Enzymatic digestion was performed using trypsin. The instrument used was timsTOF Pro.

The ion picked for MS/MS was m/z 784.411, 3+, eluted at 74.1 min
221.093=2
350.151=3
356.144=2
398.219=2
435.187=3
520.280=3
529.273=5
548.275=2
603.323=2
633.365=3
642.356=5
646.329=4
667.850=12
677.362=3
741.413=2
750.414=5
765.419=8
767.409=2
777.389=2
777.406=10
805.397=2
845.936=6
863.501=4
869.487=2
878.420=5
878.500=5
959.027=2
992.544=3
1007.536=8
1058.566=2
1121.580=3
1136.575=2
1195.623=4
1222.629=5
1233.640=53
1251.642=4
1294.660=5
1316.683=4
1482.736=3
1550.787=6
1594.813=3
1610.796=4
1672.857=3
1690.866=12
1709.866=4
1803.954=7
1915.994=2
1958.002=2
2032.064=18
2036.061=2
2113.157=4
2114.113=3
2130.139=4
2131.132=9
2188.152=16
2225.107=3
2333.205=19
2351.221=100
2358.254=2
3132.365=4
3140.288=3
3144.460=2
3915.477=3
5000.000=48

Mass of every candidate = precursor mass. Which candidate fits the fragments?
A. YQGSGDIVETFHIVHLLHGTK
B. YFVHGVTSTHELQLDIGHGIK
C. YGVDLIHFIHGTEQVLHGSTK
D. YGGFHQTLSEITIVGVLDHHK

C, sequence YGVDLIHFIHGTEQVLHGSTK. The b and y ions that match come to 1 for A, 1 for B, 19 for C and 3 for D.

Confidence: 99%
What each peak is:
| m/z | ion |
|---|---|
| 2351.221 | parent |
| 2032.064 | y18 |
| 2188.152 | y20 |
| 1690.866 | y15 |
| 777.406 | y14^2 |
| 2131.132 | y19 |
| 1007.536 | y18-H2O^2 |
| 1803.954 | y16 |
| 845.936 | y15^2 |
| 642.356 | y6 |
| 529.273 | y5 |
| 1610.796 | b14 |
| 1709.866 | b15 |
| 1195.623 | b10 |
| 1482.736 | b13 |
| 1672.857 | y15-H2O |
| 435.187 | b4 |
| 520.280 | a5 |
| 2114.113 | y19-NH3 |
| 1058.566 | b9 |
| 548.275 | b5 |
| 959.027 | y17^2 |
| 869.487 | y8 |
| 221.093 | b2 |
| 398.219 | internal IHF |